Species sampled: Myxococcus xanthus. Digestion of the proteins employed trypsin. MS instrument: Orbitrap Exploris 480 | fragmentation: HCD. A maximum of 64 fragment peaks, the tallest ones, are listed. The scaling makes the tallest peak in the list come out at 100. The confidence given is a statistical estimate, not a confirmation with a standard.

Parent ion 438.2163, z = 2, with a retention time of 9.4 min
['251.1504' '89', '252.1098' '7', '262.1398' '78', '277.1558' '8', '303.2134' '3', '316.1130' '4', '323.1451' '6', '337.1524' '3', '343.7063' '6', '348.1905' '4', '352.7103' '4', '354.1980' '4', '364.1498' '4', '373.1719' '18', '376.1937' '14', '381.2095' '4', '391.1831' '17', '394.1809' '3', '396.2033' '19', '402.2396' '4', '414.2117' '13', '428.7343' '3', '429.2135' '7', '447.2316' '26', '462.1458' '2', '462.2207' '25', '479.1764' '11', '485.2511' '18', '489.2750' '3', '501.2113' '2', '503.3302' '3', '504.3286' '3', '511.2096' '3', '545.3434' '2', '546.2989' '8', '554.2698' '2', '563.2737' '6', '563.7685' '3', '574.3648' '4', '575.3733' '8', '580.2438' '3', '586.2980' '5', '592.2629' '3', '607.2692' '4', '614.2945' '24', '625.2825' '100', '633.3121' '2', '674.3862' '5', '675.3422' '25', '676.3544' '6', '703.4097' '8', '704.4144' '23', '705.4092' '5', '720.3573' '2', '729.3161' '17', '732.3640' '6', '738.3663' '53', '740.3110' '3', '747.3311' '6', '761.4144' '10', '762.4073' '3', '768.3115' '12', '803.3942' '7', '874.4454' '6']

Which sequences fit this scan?
HIYAEDK [0.99]

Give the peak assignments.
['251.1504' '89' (b2), '252.1098' '7' (n/a), '262.1398' '78' (y2), '277.1558' '8' (internal IY), '303.2134' '3' (n/a), '316.1130' '4' (internal AED), '323.1451' '6' (n/a), '337.1524' '3' (n/a), '343.7063' '6' (n/a), '348.1905' '4' (internal IYA), '352.7103' '4' (n/a), '354.1980' '4' (n/a), '364.1498' '4' (internal YAE), '373.1719' '18' (y3-18), '376.1937' '14' (n/a), '381.2095' '4' (n/a), '391.1831' '17' (y3), '394.1809' '3' (n/a), '396.2033' '19' (b3-18), '402.2396' '4' (n/a), '414.2117' '13' (b3), '428.7343' '3' (n/a), '429.2135' '7' (parent-18^2+), '447.2316' '26' (n/a), '462.1458' '2' (n/a), '462.2207' '25' (y4), '479.1764' '11' (internal YAED), '485.2511' '18' (b4), '489.2750' '3' (n/a), '501.2113' '2' (n/a), '503.3302' '3' (n/a), '504.3286' '3' (n/a), '511.2096' '3' (n/a), '545.3434' '2' (n/a), '546.2989' '8' (n/a), '554.2698' '2' (n/a), '563.2737' '6' (n/a), '563.7685' '3' (n/a), '574.3648' '4' (n/a), '575.3733' '8' (n/a), '580.2438' '3' (n/a), '586.2980' '5' (a5), '592.2629' '3' (n/a), '607.2692' '4' (y5-18), '614.2945' '24' (b5), '625.2825' '100' (y5), '633.3121' '2' (n/a), '674.3862' '5' (n/a), '675.3422' '25' (n/a), '676.3544' '6' (n/a), '703.4097' '8' (n/a), '704.4144' '23' (n/a), '705.4092' '5' (n/a), '720.3573' '2' (y6-18), '729.3161' '17' (b6), '732.3640' '6' (n/a), '738.3663' '53' (y6), '740.3110' '3' (n/a), '747.3311' '6' (n/a), '761.4144' '10' (n/a), '762.4073' '3' (n/a), '768.3115' '12' (n/a), '803.3942' '7' (n/a), '874.4454' '6' (n/a)]

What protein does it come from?
2-oxoisovalerate dehydrogenase subunit alpha (HNV28_01175, A0A7Y4IDC2), residues 330 to 336; the same sequence is also encoded elsewhere (other genes: 2).

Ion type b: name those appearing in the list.
b2, b3, b4, b5 and b6.